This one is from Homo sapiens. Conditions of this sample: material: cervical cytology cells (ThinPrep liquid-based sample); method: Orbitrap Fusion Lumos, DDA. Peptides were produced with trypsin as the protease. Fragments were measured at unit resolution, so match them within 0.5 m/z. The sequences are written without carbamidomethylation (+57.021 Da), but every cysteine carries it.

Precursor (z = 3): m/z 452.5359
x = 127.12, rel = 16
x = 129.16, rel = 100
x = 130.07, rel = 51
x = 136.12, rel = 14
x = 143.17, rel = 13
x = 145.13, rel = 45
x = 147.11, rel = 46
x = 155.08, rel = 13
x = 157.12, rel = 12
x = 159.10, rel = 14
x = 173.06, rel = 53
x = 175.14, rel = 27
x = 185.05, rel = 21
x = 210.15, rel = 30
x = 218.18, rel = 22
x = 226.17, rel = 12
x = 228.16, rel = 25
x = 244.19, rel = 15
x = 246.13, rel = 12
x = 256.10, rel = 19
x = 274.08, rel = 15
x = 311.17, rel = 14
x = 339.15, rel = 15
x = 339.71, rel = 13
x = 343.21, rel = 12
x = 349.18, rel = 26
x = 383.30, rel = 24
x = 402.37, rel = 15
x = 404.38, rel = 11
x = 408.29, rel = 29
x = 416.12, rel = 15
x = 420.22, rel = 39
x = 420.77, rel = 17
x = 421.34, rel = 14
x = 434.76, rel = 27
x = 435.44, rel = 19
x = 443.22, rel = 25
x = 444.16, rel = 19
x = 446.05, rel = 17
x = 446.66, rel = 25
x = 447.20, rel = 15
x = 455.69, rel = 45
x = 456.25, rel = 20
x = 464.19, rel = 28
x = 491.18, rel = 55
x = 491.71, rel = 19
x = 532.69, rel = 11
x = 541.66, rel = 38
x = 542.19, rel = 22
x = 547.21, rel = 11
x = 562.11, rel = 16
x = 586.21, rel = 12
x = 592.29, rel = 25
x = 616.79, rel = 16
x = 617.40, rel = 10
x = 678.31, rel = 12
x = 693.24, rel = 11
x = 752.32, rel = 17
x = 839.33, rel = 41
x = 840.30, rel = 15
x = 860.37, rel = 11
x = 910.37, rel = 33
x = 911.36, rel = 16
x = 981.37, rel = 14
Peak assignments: [(147.11, "y1 +K"), (218.18, "y2 +A"), (349.18, "y3 +M"), (175.14, "y3^2"), (464.19, "y4 +D"), (592.29, "y5 +K"), (752.32, "y6 +C"), (839.33, "y7 +S"), (420.22, "y7^2"), (910.37, "y8 +A"), (455.69, "y8^2"), (981.37, "y9 +A"), (491.18, "y9^2"), (541.66, "y10^2 +T"), (173.06, "b2 +DG"), (274.08, "b3 +T"), (129.16, "y1-H2O"), (256.10, "b3-H2O"), (586.21, "b7-H2O"), (145.13, "a2"), (246.13, "a3"), (840.30, "y7 M+1"), (911.36, "y8 M+1")]
Rank 1: DGTTAASCKDMAK
Match probability: 99%
Modified residues: only the fixed ones
Elemental formula: C52H90N16O22S2
Precursor mass error: +0.1 ppm
Explained intensity: 51%
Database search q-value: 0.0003
Protein match: Mucin-5B (MUC5B, Q9HC84)
Species: Homo sapiens
Order not fixed by the main ion series: D1-G2